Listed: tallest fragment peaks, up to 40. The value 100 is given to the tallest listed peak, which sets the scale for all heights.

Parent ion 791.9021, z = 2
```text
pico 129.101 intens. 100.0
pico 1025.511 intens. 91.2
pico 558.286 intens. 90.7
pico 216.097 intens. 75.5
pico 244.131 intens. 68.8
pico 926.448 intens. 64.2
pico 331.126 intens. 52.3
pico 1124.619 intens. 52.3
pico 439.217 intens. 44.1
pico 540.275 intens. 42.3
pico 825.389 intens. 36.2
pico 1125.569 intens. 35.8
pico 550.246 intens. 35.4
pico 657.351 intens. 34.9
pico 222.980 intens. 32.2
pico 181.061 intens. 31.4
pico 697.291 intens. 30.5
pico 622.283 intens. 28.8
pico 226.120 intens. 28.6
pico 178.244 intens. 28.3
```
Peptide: SQDKVVTKEEYEK, near certain, 99%
Precursor error: +0.7 ppm
Matched intensity: 69%
Cleavages seen: 7 of 12
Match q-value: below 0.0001
Taxon: Streptococcus pneumoniae
Annotated peaks:
y1-H2O 129.10
b2 216.10
b3 331.13
y3 439.22
b5-H2O 540.28
y4-H2O 550.25
b5 558.29
b6 657.35
y5 697.29
y6 825.39
y7 926.45
y8 1025.51

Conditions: Organisms in this study: Streptococcus pneumoniae TIGR4 and Streptococcus pneumoniae D39. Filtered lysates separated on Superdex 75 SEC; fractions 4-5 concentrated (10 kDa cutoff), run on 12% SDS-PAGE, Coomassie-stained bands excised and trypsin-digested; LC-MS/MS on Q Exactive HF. Digest: trypsin. Measured on Q Exactive HF.